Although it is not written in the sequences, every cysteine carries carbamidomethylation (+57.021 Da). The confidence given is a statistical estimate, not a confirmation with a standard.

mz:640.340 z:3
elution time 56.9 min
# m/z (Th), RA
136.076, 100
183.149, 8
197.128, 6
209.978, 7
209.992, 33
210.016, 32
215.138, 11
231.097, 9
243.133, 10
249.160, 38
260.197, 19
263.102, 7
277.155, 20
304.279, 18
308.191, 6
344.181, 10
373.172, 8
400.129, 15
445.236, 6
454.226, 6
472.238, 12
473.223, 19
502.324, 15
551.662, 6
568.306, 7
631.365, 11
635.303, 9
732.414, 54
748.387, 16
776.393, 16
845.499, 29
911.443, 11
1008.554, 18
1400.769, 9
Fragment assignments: 136.076: imm(Y); 197.128: internal LT-H2O; 215.138: internal LT; 231.097: internal TE; 243.133: internal EL; 249.160: a2; 260.197: y2; 277.155: b2; 344.181: internal LTE; 373.172: internal GSLD; 473.223: internal TELE; 502.324: y4; 631.365: y5; 732.414: y6; 748.387: b7; 845.499: y7; 911.443: b8; 1008.554: y8
Leading candidate: IYVGSLDYYLTELEIK (near certain, 99%)
Modifications: none
Molecular formula: C91H139N17O28
Calculated monoisotopic mass: 1917.9975 Da
Share of listed intensity explained: 67%
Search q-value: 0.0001
Protein: RNA recognition motif-containing protein (TGGT1_202770, A0A125YTZ9)
Location: 77-92
Taxon: Toxoplasma gondii
Order not fixed by the main ion series: I1-Y2, V3-D7, L13-E14, I15-K16

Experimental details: The sample was taken from Toxoplasma gondii GT1. Recorded for this sample: material: tachyzoites. The digestion used trypsin. The mass spectrometer used for acquisition was Q Exactive.